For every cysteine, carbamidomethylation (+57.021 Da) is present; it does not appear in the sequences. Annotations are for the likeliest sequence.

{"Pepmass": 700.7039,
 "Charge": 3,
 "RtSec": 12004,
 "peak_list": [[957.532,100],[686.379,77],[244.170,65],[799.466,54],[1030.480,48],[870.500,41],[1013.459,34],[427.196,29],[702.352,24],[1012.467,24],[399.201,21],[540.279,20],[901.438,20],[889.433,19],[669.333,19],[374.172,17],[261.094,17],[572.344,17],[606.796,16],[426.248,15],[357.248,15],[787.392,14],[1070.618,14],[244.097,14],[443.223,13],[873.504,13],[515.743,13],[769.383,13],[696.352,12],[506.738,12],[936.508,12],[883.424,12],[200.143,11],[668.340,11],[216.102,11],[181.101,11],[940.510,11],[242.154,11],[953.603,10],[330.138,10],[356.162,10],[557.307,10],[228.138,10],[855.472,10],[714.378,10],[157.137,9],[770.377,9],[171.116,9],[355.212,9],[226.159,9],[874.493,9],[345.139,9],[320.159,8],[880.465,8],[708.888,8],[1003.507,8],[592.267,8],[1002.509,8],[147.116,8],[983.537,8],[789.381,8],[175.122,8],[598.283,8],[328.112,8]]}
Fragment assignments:
357.25: y3+
572.34: y5+
686.38: y6+
799.47: y7+
870.50: y8+
957.53: y9+
1070.62: y10+
557.31: b5+
787.39: b7+
901.44: b8+
1030.48: b9+
940.51: y9-NH3+
427.20: b4-NH3+
540.28: b5-NH3+
668.34: b6-H2O+
769.38: b7-H2O+
770.38: b7-NH3+
883.42: b8-H2O+
1012.47: b9-H2O+
1013.46: b9-NH3+
330.14: int. NSQ
345.14: int. ETN
443.22: int. INSQ
Likeliest peptide: QPAFLETNELSAINSQLPK
Estimated confidence: very high
Precursor error: -0.0 ppm
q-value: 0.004

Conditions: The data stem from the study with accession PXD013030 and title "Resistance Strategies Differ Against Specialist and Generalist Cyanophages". The protease used was trypsin. Spectra were recorded on Q Exactive using HCD fragmentation.